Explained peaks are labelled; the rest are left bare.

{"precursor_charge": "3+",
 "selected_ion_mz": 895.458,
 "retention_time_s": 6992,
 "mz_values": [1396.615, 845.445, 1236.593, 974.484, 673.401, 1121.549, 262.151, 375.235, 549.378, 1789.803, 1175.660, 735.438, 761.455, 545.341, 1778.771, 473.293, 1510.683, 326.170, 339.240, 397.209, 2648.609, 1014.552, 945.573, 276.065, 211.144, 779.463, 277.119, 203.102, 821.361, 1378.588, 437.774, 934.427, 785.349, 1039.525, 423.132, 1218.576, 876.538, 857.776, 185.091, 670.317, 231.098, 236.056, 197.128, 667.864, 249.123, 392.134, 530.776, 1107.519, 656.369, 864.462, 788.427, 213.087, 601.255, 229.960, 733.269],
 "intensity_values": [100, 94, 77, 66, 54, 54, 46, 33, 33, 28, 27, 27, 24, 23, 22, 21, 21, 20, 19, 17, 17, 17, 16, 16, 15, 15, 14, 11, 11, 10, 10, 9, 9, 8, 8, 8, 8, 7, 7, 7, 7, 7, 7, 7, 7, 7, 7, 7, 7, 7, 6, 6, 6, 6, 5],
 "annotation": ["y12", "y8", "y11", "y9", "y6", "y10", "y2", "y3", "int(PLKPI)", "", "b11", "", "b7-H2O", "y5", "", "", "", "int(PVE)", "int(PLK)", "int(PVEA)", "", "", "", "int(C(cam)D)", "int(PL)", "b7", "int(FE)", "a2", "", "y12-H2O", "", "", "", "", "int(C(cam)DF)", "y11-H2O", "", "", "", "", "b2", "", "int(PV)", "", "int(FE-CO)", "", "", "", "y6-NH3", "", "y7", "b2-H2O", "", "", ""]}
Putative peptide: ETPLKPIPVEALC(cam)DFEGDQGLISR [0.98]
Modified residues: carbamidomethylation on C13 | Molecular formula: C118H190N30O39S | Calculated mass: 2683.3527 Da | Measured neutral mass: 2683.352 Da | Residues whose order the peaks leave open: E1-T2, P3-I7, P8-A11, G20-L21, S23-R24

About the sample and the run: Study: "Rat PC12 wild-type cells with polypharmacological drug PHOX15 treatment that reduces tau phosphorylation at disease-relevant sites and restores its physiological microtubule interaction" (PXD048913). Sample from Rattus norvegicus. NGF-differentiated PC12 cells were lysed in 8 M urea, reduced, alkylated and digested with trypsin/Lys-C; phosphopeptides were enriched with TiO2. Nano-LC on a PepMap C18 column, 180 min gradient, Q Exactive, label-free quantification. Digested with trypsin. Which instrument? Q Exactive.